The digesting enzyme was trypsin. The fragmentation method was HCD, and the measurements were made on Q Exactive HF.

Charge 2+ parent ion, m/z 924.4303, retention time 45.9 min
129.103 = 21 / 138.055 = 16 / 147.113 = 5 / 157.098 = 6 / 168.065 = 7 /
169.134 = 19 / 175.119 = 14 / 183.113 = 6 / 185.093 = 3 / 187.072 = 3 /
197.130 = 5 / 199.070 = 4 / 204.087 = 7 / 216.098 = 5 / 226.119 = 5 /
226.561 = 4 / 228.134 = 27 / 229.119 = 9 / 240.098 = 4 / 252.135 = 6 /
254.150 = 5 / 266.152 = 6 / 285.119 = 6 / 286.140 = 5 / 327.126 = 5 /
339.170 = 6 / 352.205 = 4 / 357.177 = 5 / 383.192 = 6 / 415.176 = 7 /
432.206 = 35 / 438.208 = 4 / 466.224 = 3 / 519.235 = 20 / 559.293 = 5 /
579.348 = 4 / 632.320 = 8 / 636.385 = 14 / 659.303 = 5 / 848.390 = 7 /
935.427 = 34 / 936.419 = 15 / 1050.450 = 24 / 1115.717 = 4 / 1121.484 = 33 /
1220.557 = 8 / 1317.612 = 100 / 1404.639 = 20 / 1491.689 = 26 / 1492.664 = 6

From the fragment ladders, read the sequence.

Precursor m/z = 924.4303, charge = 2+, neutral mass = 1846.846 Da.

Start at 19.018 (water plus a proton) and follow the y series from the C-terminus:
y1 175.119: +156.101 = R
y3 432.206: +257.087 = possibly C(+57.02) + P, or E + Q (order not shown)
y4 519.235: +87.029 = S
y5 632.320: +113.085 = L/I
y7 848.390: +216.070 = possibly D + T, or E + S (order not shown)
y8 935.427: +87.037 = S
y9 1050.450: +115.023 = D
y10 1121.484: +71.034 = A
y11 1220.557: +99.073 = V
y12 1317.612: +97.055 = P
y13 1404.639: +87.027 = S
y14 1491.689: +87.050 = S
The whole peptide (MH+) lies 356.16 above the last y ion, matching a stretch that the mass alone does not identify

Starting from a proton (1.007), the b series reads from the N-terminus:
b 228.134: +227.127 = possibly A + R, or L/I + N, or Q + V (order not shown)
b 357.177: +129.043 = E

The steps fix [gap 227.127]ESSPVADS[gap 216.070]LS[gap 257.087]R, where a mass stands for residues that they leave open. L = Leu or Ile.

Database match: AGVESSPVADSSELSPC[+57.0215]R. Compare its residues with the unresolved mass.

227.127: AGV, 227.127 by calculation
216.070: SE, 216.075 by calculation
257.087: PC[+57.0215], 257.083 by calculation
The peptide's calculated mass is 1846.837 Da.

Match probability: 0.99
Explained peaks: 175.119 -> y1 | 432.206 -> y3 | 519.235 -> y4 | 632.320 -> y5 | 848.390 -> y7 | 935.427 -> y8 | 1050.450 -> y9 | 1121.484 -> y10 | 1220.557 -> y11 | 1317.612 -> y12 | 659.303 -> y12++ | 1404.639 -> y13 | 1491.689 -> y14 | 228.134 -> b3 | 357.177 -> b4 | 415.176 -> y3-NH3 | 339.170 -> b4-H2O | 129.103 -> internal-GV-CO | 157.098 -> internal-GV | 169.134 -> internal-PV-CO | 185.093 -> internal-SP | 187.072 -> internal-AD | 197.130 -> internal-PV | 229.119 -> internal-VE | 286.140 -> internal-GVE | 383.192 -> internal-PVAD